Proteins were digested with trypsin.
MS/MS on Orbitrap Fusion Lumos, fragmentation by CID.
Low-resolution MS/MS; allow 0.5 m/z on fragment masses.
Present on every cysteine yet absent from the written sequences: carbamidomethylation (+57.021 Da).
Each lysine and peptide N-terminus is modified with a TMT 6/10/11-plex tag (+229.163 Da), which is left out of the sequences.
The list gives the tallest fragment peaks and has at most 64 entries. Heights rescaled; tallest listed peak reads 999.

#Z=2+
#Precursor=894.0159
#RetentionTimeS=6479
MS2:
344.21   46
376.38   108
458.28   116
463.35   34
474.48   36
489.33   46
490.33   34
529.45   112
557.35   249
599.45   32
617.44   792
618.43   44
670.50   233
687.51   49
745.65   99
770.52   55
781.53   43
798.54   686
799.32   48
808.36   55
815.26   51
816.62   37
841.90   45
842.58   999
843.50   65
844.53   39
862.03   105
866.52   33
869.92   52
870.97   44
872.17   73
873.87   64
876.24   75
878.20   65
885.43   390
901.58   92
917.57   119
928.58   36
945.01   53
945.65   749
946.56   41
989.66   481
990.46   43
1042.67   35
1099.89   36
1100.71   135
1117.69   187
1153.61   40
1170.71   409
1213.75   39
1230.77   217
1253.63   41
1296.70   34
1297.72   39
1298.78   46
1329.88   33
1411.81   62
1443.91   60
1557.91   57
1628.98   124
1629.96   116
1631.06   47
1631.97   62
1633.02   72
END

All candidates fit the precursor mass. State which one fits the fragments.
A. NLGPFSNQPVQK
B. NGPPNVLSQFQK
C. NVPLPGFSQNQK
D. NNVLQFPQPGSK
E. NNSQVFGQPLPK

D = NNVLQFPQPGSK.

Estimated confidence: 0.99
Fragment assignments:
842.58	y6
617.44	y4
945.65	b6
798.54	b5
989.66	y7
1170.71	b8
885.43	precursor-H2O²⁺
557.35	b3
670.50	b4
1230.77	y9
1117.69	y8
1100.71	y8-NH3
917.57	a6
458.28	b2
529.45	a3
376.38	y1
745.65	y5
843.50	y6 isotope
1411.81	b11
1443.91	y11
770.52	a5
344.21	b1
618.43	y4 isotope
781.53	b5-NH3
946.56	b6 isotope
1153.61	b8-NH3
1213.75	y9-NH3
928.58	b6-NH3
1042.67	b7
463.35	y2
1329.88	y10
599.45	y4-H2O